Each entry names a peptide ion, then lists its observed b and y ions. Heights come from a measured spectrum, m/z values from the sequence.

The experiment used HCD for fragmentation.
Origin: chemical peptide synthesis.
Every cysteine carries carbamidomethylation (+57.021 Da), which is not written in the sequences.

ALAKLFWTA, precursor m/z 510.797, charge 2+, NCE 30
185.128 63 b2
191.103 100 y2
256.166 7 b3
377.182 10 y3
384.261 11 b4
415.750 4 b7²⁺
466.274 11 b8²⁺
497.345 20 b5
524.250 2 y4
644.413 45 b6
765.429 10 y6
830.492 52 b7
836.466 57 y7
931.540 6 b8
949.551 2 y8

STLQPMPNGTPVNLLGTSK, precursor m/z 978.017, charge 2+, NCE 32
147.113 6 y1
189.087 24 b2
234.145 7 y2
302.171 11 b3
392.214 19 y4
430.230 20 b4
505.298 12 y5
527.282 6 b5
618.382 6 y6
649.359 39 y13²⁺
658.323 6 b6
714.879 7 y14²⁺
732.425 16 y7
763.406 9 y15²⁺
928.546 78 y9
1029.594 9 y10
1086.615 17 y11
1200.658 5 y12
1297.711 100 y13
1428.752 6 y14
1525.804 59 y15

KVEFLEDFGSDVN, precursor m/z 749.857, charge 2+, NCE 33
133.061 100 y1
228.171 10 b2
232.129 28 y2
347.156 2 y3
357.213 39 b3
373.708 1 b6²⁺
431.221 5 b7²⁺
491.210 2 y5
504.282 30 b4
504.755 2 b8²⁺
533.266 4 b9²⁺
576.782 4 b10²⁺
617.366 61 b5
634.296 6 b11²⁺
638.278 4 y6
746.408 45 b6
861.435 90 b7
1008.504 32 b8
1065.525 17 b9
1152.557 11 b10
1267.584 96 b11
1366.652 4 b12

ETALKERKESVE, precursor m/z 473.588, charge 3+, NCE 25
148.060 100 y1
231.098 10 b2
247.129 4 y2
302.135 2 b3
374.203 3 y6²⁺
438.725 6 y7²⁺
478.780 1 b8²⁺
502.772 24 y8²⁺
543.314 3 b5
559.314 20 y9²⁺
586.817 3 b10²⁺
594.833 79 y10²⁺
636.351 38 b11²⁺
645.357 23 y11²⁺

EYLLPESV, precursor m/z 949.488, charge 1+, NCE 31
118.086 2 y1
205.118 7 y2
293.113 77 b2
334.161 5 y3
406.197 45 b3
431.214 100 y4
519.281 3 b4
544.298 12 y5

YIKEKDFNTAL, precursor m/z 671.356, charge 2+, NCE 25
132.102 5 y1
203.139 11 y2
277.155 35 b2
304.187 5 y3
405.250 5 b3
519.766 4 b8²⁺
533.282 55 y9²⁺
534.292 11 b4
565.298 5 y5
570.290 36 b9²⁺
589.824 14 y10²⁺
605.809 100 b10²⁺
777.414 10 b6
808.420 11 y7
924.483 8 b7
937.463 24 y8
1038.526 15 b8
1065.557 55 y9
1139.573 6 b9

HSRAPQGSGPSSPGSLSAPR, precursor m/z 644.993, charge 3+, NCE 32
175.119 2 y1
225.098 4 b2
272.172 4 y2
339.178 6 b6²⁺
343.209 4 y3
367.688 5 b7²⁺
381.199 3 b3
392.719 30 y8²⁺
411.204 11 b8²⁺
430.241 14 y4
436.235 5 y9²⁺
439.715 22 b9²⁺
452.236 4 b4
488.241 7 b10²⁺
528.278 8 y11²⁺
531.757 14 b11²⁺
543.325 6 y5
556.788 3 y12²⁺
575.273 14 b12²⁺
630.357 10 y6
652.311 2 b14²⁺
677.348 6 b6
687.378 28 y7
695.827 2 b15²⁺
734.369 6 b7
741.371 3 y16²⁺
752.369 2 b16²⁺
784.431 100 y8
795.885 1 b17²⁺
821.401 7 b8
854.940 5 y18²⁺
871.463 25 y9
878.423 28 b9
898.456 25 y19²⁺
958.495 17 y10
1055.548 11 y11
1062.508 2 b11
1112.569 8 y12
1149.540 5 b12
1199.601 2 y13
1256.623 4 y14

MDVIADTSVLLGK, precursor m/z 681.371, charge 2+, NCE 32
147.113 2 y1
204.134 15 y2
247.075 100 b2
317.218 17 y3
346.143 82 b3
430.302 19 y4
459.227 6 b4
529.371 4 y5
530.264 2 b5
616.403 7 y6
717.451 14 y7
832.477 31 y8
903.515 85 y9
1016.599 40 y10
1115.667 9 y11
1230.694 7 y12

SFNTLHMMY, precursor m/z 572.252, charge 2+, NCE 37
182.081 100 y1
235.108 41 b2
313.122 12 y2
349.151 7 b3
350.674 5 b6²⁺
444.162 4 y3
450.198 15 b4
563.282 7 b5
581.221 57 y4
694.305 9 y5
700.341 37 b6
795.353 8 y6
831.382 14 b7
909.396 14 y7

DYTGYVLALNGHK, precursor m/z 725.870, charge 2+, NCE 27
147.113 7 y1
279.098 63 b2
284.172 7 y2
341.193 12 y3
380.145 28 b3
426.259 4 y8²⁺
437.167 23 b4
455.236 27 y4
507.790 10 y9²⁺
536.301 25 y10²⁺
568.320 35 y5
586.825 86 y11²⁺
600.230 33 b5
639.357 73 y6
668.356 10 y12²⁺
699.298 21 b6
752.441 100 y7
812.383 8 b7
851.510 76 y8
883.420 5 b8
996.504 2 b9
1014.573 23 y9
1071.595 49 y10
1172.642 27 y11
1304.627 2 b12

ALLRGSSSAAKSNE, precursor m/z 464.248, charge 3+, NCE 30
148.060 34 y1
185.128 21 b2
262.103 4 y2
299.687 5 b6²⁺
349.135 6 y3
477.230 19 y4
548.267 54 y5
598.367 16 b6
603.807 100 y12²⁺
619.305 28 y6
622.341 8 b13²⁺
660.349 24 y13²⁺
685.399 25 b7
706.337 12 y7
772.431 25 b8
843.468 7 b9
914.505 5 b10